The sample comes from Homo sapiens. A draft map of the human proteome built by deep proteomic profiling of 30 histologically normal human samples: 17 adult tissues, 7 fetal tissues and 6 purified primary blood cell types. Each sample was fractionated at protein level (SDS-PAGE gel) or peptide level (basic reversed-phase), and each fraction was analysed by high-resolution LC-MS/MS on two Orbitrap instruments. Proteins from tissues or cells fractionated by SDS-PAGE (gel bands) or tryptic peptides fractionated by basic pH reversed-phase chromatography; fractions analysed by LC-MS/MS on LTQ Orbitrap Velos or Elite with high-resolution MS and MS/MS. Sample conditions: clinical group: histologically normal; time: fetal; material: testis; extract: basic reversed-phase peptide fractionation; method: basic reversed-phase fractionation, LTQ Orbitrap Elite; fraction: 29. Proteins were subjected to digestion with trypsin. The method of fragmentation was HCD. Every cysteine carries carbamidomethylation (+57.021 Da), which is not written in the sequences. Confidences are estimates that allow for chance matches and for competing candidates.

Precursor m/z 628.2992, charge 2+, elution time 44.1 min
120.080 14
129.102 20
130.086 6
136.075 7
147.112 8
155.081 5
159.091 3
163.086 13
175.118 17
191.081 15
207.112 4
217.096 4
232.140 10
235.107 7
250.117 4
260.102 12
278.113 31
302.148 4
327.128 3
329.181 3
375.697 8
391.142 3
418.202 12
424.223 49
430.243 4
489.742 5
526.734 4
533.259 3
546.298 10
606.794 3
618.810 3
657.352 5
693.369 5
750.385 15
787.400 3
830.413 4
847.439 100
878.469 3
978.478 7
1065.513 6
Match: [Carbamyl]-FSMPGFKGEGR
Assignment confidence: 0.99
Formula: C55H82N16O16S; Theoretical neutral mass: 1254.5815 Da; Error: +1.8 ppm; Intensity explained: 80%; Taxon: Homo sapiens; Measured neutral mass: 1254.584 Da; Order not shown by the fragments: G8-E9
Assignments: y1 +R 175.118 | y2 +G 232.140 | y4 +GE 418.202 | y5 +K 546.298 | y6 +F 693.369 | y7 +G 750.385 | y7^2+ 375.697 | y8 +P 847.439 | y8^2+ 424.223 | y9 +M 978.478 | y9^2+ 489.742 | y10 +S 1065.513 | y10^2+ 533.259 | b1 +[Carbamyl]-F 191.081 | b2 +S 278.113 | y8-NH3 830.413 | b2-H2O 260.102 | b3-H2O 391.142 | a1 163.086 | a2 250.117 | internal PG 155.081 | internal PGF 302.148 | internal PGFK 430.243 | imm. F 120.080